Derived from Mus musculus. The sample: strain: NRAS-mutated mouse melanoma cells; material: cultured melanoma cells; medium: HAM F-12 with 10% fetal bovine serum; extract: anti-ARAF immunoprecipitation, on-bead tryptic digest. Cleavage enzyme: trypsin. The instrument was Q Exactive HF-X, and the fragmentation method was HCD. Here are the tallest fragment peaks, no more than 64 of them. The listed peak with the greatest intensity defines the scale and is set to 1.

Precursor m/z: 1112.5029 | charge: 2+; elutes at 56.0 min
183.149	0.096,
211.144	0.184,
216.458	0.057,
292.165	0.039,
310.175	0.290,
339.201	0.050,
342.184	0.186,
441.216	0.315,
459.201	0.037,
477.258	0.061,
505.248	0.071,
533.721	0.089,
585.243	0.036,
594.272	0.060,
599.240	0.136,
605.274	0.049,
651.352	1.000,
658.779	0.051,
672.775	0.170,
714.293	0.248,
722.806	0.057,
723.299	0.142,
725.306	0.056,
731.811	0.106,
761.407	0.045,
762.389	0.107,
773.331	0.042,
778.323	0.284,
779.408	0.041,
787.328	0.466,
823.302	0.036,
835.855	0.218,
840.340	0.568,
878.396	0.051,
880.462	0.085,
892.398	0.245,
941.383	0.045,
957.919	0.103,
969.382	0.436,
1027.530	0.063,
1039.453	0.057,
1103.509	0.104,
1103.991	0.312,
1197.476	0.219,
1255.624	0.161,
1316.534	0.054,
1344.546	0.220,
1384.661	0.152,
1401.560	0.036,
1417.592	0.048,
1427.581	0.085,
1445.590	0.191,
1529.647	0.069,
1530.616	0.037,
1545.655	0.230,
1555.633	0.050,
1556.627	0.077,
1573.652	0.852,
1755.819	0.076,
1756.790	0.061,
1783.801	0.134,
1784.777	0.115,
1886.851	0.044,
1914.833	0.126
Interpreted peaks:
m/z 310.175: y2
m/z 441.216: y3
m/z 651.352: y5
m/z 779.408: y6
m/z 880.462: y7
m/z 1027.530: y8
m/z 1255.624: y10
m/z 1384.661: y11
m/z 594.272: b5
m/z 725.306: b6
m/z 840.340: b7
m/z 969.382: b8
m/z 533.721: b9 2+
m/z 1197.476: b10
m/z 599.240: b10 2+
m/z 1344.546: b11
m/z 672.775: b11 2+
m/z 1445.590: b12
m/z 723.299: b12 2+
m/z 1573.652: b13
m/z 787.328: b13 2+
m/z 835.855: b14 2+
m/z 1783.801: b15
m/z 892.398: b15 2+
m/z 1914.833: b16
m/z 957.919: b16 2+
m/z 1039.453: b17 2+
m/z 292.165: y2-H2O
m/z 762.389: y6-NH3
m/z 1427.581: b12-H2O
m/z 714.293: b12-H2O 2+
m/z 1555.633: b13-H2O
m/z 1556.627: b13-NH3
m/z 778.323: b13-H2O 2+
m/z 941.383: a8
m/z 1417.592: a12
m/z 1545.655: a13
m/z 1103.991: precursor-NH3 2+
m/z 183.149: PL-CO internal
m/z 211.144: PL internal
m/z 339.201: QPL internal
m/z 342.184: PLM internal
m/z 505.248: PLMY internal
m/z 605.274: PMFTQ internal
Leading candidate: RGHNEMDEPMFTQPLMYK - firm
Calculated monoisotopic mass: 2222.9911 Da
Matched intensity: 88%
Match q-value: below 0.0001
Protein: 2-oxoglutarate dehydrogenase-like, mitochondrial (Ogdhl, E9Q7L0)
Species: Mus musculus
Neutral mass: 2222.991 Da